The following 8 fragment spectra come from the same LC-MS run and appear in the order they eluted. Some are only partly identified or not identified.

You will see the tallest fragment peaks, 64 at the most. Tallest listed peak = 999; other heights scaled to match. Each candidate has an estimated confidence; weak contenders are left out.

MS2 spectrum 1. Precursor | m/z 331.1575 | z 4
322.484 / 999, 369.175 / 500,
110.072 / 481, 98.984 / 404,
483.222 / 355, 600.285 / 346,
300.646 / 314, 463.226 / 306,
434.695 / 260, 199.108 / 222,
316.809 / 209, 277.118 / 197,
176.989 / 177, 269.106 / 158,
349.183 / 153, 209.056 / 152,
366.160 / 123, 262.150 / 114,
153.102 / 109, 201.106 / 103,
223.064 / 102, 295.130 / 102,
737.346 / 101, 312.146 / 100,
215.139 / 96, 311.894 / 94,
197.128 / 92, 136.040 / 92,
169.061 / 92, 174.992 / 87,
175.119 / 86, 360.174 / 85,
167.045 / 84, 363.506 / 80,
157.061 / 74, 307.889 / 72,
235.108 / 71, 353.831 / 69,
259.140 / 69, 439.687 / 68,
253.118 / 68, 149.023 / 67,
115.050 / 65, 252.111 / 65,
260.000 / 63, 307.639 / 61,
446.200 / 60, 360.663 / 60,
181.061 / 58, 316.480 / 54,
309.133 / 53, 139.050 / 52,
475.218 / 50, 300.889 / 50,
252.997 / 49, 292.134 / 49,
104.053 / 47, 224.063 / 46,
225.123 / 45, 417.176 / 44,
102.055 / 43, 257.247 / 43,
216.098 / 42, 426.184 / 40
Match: NELPMHHNSSR
How sure: confident
Explained intensity: 55%
Bond coverage: 9 of 10
Protein's organism: Homo sapiens
Fragment annotation: 322.48 y8+++ | 369.18 y6++ | 110.07 imm(H) | 483.22 y8++ | 600.29 y5 | 300.65 y5++ | 463.23 y4 | 434.70 y7++ | 269.11 int. MH | 349.18 y3 | 366.16 int. PMH | 262.15 y2 | 737.35 y6 | 175.12 y1 | 360.17 y9+++ | 252.11 int. HN | 446.20 y4-NH3 | 360.66 y6-NH3++ | 292.13 y5-NH3++ | 104.05 imm(M) | 102.06 imm(E) | 216.10 a2 | 426.18 y7-NH3++

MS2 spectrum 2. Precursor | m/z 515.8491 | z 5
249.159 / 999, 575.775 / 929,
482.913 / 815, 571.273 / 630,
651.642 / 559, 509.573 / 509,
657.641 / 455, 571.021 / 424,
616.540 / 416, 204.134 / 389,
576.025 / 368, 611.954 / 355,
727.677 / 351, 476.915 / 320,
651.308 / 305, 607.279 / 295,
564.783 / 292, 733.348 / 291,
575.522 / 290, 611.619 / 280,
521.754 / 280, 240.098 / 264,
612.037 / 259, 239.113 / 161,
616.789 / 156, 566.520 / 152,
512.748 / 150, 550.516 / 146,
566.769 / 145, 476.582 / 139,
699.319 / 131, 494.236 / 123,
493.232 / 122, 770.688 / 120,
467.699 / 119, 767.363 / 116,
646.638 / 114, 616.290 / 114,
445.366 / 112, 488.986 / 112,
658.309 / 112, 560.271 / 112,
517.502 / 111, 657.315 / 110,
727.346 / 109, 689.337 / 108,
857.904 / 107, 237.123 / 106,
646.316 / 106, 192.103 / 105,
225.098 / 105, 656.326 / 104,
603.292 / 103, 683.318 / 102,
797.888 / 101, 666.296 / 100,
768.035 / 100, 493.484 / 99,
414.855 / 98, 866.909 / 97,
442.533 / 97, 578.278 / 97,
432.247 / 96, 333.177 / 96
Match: LYTDIHTHTHTHSHTHSHVEGK
How sure: probable
Explained intensity: 21%
Bond coverage: 9 of 21
Protein's organism: Homo sapiens
Fragment annotation: 249.16 a2 | 204.13 y2 | 611.95 y16+++ isotope | 733.35 y19+++ | 611.62 y16+++ | 493.23 b4 | 657.32 y17+++ | 857.90 y15-NH3++ | 656.33 y6 | 797.89 y14++ | 432.25 y4 | 333.18 y3

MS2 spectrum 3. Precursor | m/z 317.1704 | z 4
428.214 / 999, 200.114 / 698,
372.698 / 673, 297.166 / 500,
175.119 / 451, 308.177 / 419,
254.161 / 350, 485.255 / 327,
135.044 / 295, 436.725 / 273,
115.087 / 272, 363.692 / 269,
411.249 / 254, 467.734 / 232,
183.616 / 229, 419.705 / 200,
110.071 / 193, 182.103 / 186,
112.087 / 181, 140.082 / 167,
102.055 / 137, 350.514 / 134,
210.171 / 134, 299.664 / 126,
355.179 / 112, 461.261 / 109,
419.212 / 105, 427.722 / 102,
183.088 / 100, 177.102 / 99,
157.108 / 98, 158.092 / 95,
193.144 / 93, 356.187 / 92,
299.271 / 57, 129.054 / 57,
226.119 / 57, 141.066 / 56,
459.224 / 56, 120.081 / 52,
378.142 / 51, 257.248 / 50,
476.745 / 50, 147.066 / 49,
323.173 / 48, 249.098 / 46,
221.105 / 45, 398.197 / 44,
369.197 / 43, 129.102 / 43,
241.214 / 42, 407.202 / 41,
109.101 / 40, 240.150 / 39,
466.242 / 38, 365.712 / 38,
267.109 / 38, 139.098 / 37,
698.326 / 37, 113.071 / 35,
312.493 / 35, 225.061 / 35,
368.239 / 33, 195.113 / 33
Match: (carb)-RPPQEHFRR
How sure: confident
Explained intensity: 63%
Bond coverage: 6 of 8
Protein's organism: Homo sapiens
Fragment annotation: 428.21 y6-NH3++ | 200.11 b1 | 372.70 y5++ | 297.17 b2 | 175.12 y1 | 308.18 y4++ | 485.26 y7++ | 436.73 y6++ | 363.69 y5-H2O++ | 110.07 imm(H) | 112.09 imm(R-NH3) | 140.08 b2-H2O++ | 102.06 imm(E) | 299.66 y4-NH3++ | 461.26 y3-NH3 | 427.72 y6-H2O++ | 157.11 y1-H2O | 158.09 y1-NH3 | 356.19 y8+++ | 226.12 int. PQ | 459.22 b7-H2O++ | 120.08 imm(F) | 476.75 y7-NH3++ | 323.17 int. PPQ | 249.10 int. EH-H2O | 267.11 int. EH | 195.11 int. PP

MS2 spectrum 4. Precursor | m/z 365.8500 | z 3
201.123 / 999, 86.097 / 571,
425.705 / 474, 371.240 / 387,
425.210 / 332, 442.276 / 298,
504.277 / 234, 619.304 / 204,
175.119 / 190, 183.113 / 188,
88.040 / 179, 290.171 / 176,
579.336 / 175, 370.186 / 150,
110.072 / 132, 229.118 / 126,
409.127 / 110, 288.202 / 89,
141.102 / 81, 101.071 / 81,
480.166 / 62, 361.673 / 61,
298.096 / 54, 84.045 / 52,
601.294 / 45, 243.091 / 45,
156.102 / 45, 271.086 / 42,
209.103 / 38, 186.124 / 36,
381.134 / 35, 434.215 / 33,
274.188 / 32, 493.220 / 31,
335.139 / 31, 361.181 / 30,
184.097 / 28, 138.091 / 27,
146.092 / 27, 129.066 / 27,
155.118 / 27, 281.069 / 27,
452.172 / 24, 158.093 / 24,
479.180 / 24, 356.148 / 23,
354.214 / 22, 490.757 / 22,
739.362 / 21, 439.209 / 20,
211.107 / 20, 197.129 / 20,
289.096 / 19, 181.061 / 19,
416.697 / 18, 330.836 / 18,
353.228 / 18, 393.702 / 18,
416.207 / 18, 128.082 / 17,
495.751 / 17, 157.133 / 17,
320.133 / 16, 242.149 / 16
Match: DLQC(cam)HAPVR
How sure: confident
Explained intensity: 69%
Bond coverage: 8 of 8
Protein's organism: Homo sapiens
Fragment annotation: 201.12 a2 | 86.10 imm(L/I) | 425.71 y7-NH3++ | 371.24 y3 | 442.28 y4 | 175.12 y1 | 88.04 a1 | 290.17 y5++ | 579.34 y5 | 370.19 y6++ | 110.07 imm(H) | 229.12 b2 | 101.07 imm(Q) | 361.67 y6-NH3++ | 298.10 int. C(cam)H | 84.05 imm(Q-NH3) | 209.10 int. HA | 186.12 y3++ | 434.22 y7++ | 274.19 y2 | 158.09 y1-NH3 | 354.21 y3-NH3 | 490.76 y8++ | 739.36 y6 | 211.11 b2-H2O | 197.13 int. PV | 289.10 int. QC(cam) | 353.23 y3-H2O | 242.15 int. LQ

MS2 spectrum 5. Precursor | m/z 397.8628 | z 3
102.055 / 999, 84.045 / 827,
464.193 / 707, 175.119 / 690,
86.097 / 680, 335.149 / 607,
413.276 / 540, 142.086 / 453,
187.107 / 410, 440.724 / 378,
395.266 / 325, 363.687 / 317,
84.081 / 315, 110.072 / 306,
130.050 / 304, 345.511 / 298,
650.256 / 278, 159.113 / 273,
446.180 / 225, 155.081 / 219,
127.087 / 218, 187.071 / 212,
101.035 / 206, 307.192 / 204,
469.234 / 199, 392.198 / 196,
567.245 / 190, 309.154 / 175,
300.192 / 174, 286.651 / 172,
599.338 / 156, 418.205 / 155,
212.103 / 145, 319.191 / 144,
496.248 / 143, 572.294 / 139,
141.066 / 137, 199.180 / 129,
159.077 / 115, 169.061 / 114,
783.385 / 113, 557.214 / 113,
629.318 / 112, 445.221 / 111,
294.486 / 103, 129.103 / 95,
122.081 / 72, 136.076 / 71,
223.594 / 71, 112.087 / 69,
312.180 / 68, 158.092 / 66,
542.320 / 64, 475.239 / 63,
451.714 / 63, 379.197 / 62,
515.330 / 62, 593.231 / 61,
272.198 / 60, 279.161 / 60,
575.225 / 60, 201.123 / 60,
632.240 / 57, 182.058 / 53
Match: (carb)-GGPGPGPGPYHR
How sure: probable
Explained intensity: 27%
Bond coverage: 11 of 11
Protein's organism: Homo sapiens
Fragment annotation: 175.12 y1 | 440.72 y8++ | 363.69 y6++ | 110.07 imm(H) | 345.51 y10+++ | 101.04 b1 | 469.23 y9++ | 392.20 y7++ | 309.15 int. GPGP | 286.65 y4++ | 212.10 int. GPG | 572.29 y4 | 783.39 y7 | 629.32 y5 | 136.08 imm(Y) | 112.09 imm(R-NH3) | 312.18 y2 | 158.09 y1-NH3 | 475.24 y3

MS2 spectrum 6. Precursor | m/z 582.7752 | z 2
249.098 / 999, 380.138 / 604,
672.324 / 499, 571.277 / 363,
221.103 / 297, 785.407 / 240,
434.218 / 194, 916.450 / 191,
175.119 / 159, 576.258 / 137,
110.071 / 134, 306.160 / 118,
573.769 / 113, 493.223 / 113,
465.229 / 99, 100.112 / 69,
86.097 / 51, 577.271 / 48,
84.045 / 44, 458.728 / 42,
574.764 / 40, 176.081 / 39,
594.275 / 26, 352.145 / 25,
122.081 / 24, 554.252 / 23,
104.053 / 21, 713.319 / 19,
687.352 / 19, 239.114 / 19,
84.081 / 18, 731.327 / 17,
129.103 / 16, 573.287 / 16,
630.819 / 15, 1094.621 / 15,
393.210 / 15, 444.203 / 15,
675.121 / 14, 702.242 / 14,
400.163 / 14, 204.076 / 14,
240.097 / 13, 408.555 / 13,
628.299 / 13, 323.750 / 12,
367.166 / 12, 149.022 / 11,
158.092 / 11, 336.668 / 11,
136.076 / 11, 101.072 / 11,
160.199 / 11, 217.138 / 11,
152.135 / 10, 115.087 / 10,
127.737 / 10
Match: (pyro)-QHMLTHQMR
How sure: confident
Explained intensity: 90%
Bond coverage: 7 of 8
Protein's organism: Homo sapiens
Fragment annotation: 249.10 b2 | 380.14 b3 | 672.32 y5 | 571.28 y4 | 221.10 a2 | 785.41 y6 | 434.22 y3 | 916.45 y7 | 175.12 y1 | 576.26 b5-H2O | 110.07 imm(H) | 306.16 y2 | 573.77 parent-H2O++ | 493.22 b4 | 465.23 a4 | 86.10 imm(L/I) | 84.05 a1 | 458.73 y7++ | 594.28 b5 | 352.15 a3 | 554.25 y4-NH3 | 104.05 imm(M) | 713.32 b6-H2O | 239.11 int. TH | 731.33 b6 | 393.21 y6++ | 158.09 y1-NH3 | 336.67 y5++ | 101.07 imm(Q)

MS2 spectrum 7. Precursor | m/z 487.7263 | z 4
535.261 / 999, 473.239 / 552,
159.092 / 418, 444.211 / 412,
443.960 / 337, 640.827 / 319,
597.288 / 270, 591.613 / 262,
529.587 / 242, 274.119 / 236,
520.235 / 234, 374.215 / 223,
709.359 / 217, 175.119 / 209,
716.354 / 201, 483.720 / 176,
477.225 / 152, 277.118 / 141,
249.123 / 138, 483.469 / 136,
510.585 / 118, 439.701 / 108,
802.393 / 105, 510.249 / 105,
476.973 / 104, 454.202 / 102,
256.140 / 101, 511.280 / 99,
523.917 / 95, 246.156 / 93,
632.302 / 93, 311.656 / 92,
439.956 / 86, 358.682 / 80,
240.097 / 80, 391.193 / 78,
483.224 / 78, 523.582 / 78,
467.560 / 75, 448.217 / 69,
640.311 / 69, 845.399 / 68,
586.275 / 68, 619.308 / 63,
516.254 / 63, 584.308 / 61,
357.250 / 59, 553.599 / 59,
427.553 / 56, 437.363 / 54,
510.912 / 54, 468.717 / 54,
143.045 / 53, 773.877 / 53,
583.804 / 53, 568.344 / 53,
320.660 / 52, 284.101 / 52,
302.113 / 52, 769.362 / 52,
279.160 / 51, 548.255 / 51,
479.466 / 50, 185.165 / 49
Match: (carb)-DWGEHNQRLEEHQAR
How sure: confident
Explained intensity: 50%
Bond coverage: 12 of 14
Protein's organism: Homo sapiens
Fragment annotation: 535.26 y13+++ | 473.24 y11+++ | 159.09 imm(W) | 640.83 y10++ | 597.29 y14+++ | 374.22 y3 | 709.36 y11++ | 175.12 y1 | 483.72 parent-NH3++++ isotope | 483.47 parent-NH3++++ | 802.39 y13++ | 256.14 y4++ | 246.16 y2 | 311.66 y5-H2O++ | 483.22 parent-H2O++++ | 448.22 y14++++ | 640.31 y5 | 516.25 y12+++ | 584.31 y9++ isotope | 427.55 y10+++ | 773.88 y12++ | 583.80 y9++ | 320.66 y5++ | 769.36 y6

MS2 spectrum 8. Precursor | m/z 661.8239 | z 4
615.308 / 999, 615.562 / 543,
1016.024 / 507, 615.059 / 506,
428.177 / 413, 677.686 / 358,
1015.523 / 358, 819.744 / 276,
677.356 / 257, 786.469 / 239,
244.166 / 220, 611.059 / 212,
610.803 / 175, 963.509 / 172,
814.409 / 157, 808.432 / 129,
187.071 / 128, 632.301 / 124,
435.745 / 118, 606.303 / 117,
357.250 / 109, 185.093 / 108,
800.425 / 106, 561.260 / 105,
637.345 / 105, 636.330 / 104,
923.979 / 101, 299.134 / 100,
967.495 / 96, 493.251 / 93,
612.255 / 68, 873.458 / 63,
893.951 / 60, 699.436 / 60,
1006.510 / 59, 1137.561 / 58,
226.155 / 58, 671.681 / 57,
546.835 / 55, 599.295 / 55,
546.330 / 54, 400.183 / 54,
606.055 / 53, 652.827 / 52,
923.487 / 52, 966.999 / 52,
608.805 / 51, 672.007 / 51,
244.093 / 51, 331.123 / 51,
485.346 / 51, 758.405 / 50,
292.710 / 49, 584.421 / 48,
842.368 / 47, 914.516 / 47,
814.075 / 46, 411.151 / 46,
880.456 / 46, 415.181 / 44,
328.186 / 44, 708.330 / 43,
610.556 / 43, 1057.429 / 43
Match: GEPSNEPSTETNKTQEQSDVKLPK picked at isotope +1
How sure: unlikely
Not ruled out: GEPSN(deam)EPSTETNKTQEQSDVKLPK - unlikely; GEPSNEPSTETNKTQEQ(deam)SDVKLPK - unlikely; GEPSNEPSTETNKTQ(deam)EQSDVKLPK - unlikely
Fragment annotation, assuming the first: 615.31 y22++++ isotope | 615.56 y22++++ 2nd isotope | 1016.02 y18++ isotope | 615.06 y22++++ | 428.18 int. EPSN | 677.69 y18+++ isotope | 1015.52 y18++ | 819.74 y22+++ | 677.36 y18+++ | 786.47 y7 | 244.17 y2 | 808.43 y14++ | 187.07 b2 | 357.25 y3 | 299.13 int. PSN | 967.50 y17++ isotope | 699.44 y6 | 1006.51 y18-H2O++ | 226.16 y2-H2O | 923.49 y16++ | 967.00 y17++ | 331.12 int. SNE | 485.35 y4 | 292.71 y5++ | 584.42 y5 | 415.18 int. EPST

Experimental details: Source species: Homo sapiens. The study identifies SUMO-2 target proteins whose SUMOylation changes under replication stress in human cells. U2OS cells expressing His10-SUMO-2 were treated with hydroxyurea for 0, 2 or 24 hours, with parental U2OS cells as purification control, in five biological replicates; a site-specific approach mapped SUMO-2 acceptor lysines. The enzyme used for digestion was trypsin. Ion dissociation was performed by HCD.